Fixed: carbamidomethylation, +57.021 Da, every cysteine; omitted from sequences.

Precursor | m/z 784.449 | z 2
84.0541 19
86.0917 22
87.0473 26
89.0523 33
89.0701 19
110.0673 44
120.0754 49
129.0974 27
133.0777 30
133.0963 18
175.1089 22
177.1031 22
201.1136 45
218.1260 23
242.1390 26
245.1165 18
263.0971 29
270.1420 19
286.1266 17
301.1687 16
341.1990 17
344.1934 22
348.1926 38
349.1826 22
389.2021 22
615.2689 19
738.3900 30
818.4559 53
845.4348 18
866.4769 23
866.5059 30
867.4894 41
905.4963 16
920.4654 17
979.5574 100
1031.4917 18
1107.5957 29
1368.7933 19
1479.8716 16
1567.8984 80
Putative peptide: SLFLQLSSFLERK (highly likely)
Calculated monoisotopic mass: 1566.8770 Da | Bonds covered: 4 of 12 | Observed mass: 1566.883 Da | Order taken from the database: S1-F3, S7-K13
Identified fragments:
84.0541 19 ?
86.0917 22 ?
87.0473 26 ?
89.0523 33 ?
89.0701 19 ?
110.0673 44 ?
120.0754 49 ?
129.0974 27 ?
133.0777 30 ?
133.0963 18 ?
175.1089 22 ?
177.1031 22 ?
201.1136 45 ?
218.1260 23 ?
242.1390 26 ?
245.1165 18 ?
263.0971 29 ?
270.1420 19 ?
286.1266 17 ?
301.1687 16 ?
341.1990 17 ?
344.1934 22 ?
348.1926 38 b3
349.1826 22 ?
389.2021 22 ?
615.2689 19 ?
738.3900 30 ?
818.4559 53 ?
845.4348 18 ?
866.4769 23 y7
866.5059 30 ?
867.4894 41 ?
905.4963 16 ?
920.4654 17 ?
979.5574 100 y8
1031.4917 18 ?
1107.5957 29 y9
1368.7933 19 ?
1479.8716 16 ?
1567.8984 80 ?

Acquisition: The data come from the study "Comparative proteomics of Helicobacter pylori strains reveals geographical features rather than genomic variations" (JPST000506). Experimental condition: organism: Helicobacter pylori. Digestion of the proteins employed trypsin.